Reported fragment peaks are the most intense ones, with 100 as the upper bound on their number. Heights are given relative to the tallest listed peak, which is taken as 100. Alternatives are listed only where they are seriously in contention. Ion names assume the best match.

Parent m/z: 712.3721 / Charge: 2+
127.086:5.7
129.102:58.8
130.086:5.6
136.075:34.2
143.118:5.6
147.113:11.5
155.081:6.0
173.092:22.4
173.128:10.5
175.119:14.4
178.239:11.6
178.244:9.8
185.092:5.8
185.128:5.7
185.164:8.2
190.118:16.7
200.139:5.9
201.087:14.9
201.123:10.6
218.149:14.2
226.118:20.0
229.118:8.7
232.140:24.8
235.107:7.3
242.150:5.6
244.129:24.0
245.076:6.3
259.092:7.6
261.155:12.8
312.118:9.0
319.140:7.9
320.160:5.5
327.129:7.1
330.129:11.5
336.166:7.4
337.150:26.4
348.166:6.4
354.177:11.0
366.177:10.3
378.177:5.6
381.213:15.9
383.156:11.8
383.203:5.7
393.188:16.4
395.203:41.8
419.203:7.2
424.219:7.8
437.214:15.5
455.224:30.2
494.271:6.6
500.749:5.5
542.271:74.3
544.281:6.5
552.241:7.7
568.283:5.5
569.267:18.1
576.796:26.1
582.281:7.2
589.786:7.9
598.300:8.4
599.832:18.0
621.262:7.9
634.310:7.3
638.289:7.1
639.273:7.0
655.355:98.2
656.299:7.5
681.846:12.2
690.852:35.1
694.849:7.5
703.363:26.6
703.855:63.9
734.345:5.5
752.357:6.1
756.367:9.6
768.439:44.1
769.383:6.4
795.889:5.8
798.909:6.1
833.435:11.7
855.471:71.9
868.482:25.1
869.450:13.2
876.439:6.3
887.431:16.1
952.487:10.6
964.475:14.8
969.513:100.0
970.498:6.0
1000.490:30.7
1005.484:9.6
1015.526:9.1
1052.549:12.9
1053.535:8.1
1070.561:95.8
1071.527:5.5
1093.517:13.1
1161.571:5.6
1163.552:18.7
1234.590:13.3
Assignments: 175.12 (y1), 232.14 (y2), 395.20 (y3), 542.27 (y4), 655.36 (y5), 768.44 (y6), 855.47 (y7), 969.51 (y8), 1070.56 (y9), 599.83 (y10++), 354.18 (b3), 455.22 (b4), 569.27 (b5), 656.30 (b6), 769.38 (b7), 378.18 (y3-NH3), 952.49 (y8-NH3), 1052.55 (y9-H2O), 1053.54 (y9-NH3), 336.17 (b3-H2O), 337.15 (b3-NH3), 437.21 (b4-H2O), 552.24 (b5-NH3), 638.29 (b6-H2O), 639.27 (b6-NH3), 752.36 (b7-NH3), 703.36 (precursor-H2O++), 703.86 (precursor-NH3++), 173.13 (int. SI-CO), 201.12 (int. SI), 136.08 (immonium Y)
Possible identities:
  [Gln->pyro-Glu]-QNKTNSILFYGR (0.99)
Formula: C64H98N18O19; Theoretical neutral mass: 1422.7256 Da; Mass error: +2.9 ppm; Backbone bonds with an ion: 10 of 11; Residues whose order the peaks leave open: Q1-N2

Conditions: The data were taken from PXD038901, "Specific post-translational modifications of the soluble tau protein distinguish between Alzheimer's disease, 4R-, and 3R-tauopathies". The specimen is from Homo sapiens. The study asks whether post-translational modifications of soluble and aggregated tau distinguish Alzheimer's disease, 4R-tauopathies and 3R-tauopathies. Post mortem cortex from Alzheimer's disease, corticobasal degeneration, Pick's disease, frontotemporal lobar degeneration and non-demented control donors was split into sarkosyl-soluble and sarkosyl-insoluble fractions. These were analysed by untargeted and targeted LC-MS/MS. Sample conditions: material: post mortem brain cortex. Enzymatic digestion was performed using trypsin. Instrument and fragmentation method: Orbitrap Fusion Lumos, HCD.